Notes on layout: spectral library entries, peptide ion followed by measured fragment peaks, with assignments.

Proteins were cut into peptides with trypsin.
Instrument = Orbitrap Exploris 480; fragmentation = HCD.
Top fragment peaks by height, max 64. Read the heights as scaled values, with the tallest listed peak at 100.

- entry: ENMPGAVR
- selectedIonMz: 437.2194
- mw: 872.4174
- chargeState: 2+
#Product m/z|Relative|assignment
102.0549|4|a1
104.0529|15|immonium M
120.0807|6|
129.1023|3|
143.1178|15|int AV-CO
148.0606|9|
150.0591|2|
155.0817|2|int PG
171.1133|7|int AV
173.0918|2|
175.1191|6|y1
181.0608|2|
187.1084|2|
189.0868|5|
191.1180|13|
199.0718|2|
201.0692|2|
201.0875|2|
201.1245|2|
209.0564|2|
216.0983|2|a2
217.0826|4|
217.1182|3|
217.1386|2|
219.0973|22|
219.1160|14|
226.0823|16|b2-H2O
227.0659|2|b2-NH3
237.0906|6|
244.0929|24|b2
250.1533|27|y5^2+
264.0984|3|
270.1446|2|
274.1878|3|y2
279.1338|6|
281.1254|5|
288.1179|3|
290.1501|13|
300.1382|4|
301.1875|3|
322.1880|4|
324.1240|2|
340.0972|3|
345.2235|2|y3
357.1222|2|b3-H2O
375.1349|2|b3
375.1984|2|
386.2401|2|
402.2461|18|y4
419.1988|2|
482.2719|4|y5-NH3
488.2834|5|
499.2994|100|y5
572.3399|2|
573.3491|4|
587.3516|5|
629.3256|2|
630.3389|13|y6
656.3564|2|
658.3877|10|
684.3802|3|
701.3795|5|
702.3870|19|
744.3742|2|
Estimated probability: 0.90

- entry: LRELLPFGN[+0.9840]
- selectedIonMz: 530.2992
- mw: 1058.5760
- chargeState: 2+
#Product m/z|Relative|assignment
100.7796|3|
102.0999|3|
120.0817|5|immonium F
129.1030|5|
134.0458|20|y1
134.0567|3|
165.6882|3|
173.0570|6|y2-H2O
191.0677|26|y2
217.1349|16|int PF-CO
217.1585|3|
233.1677|3|
241.6183|3|
245.1292|16|int PF
293.6115|3|
302.1513|5|int PFG
338.1359|7|y3
347.7371|12|
361.7339|12|b6^2+
407.2370|3|
435.1888|25|y4
449.7834|4|
451.1701|3|
484.3255|4|a4
512.3203|14|b4
597.4136|30|a5
609.3810|4|
625.4064|100|b5
841.5325|19|a7
842.5466|7|
843.3366|3|
869.5332|22|b7
926.5531|7|b8
Estimated probability: 0.99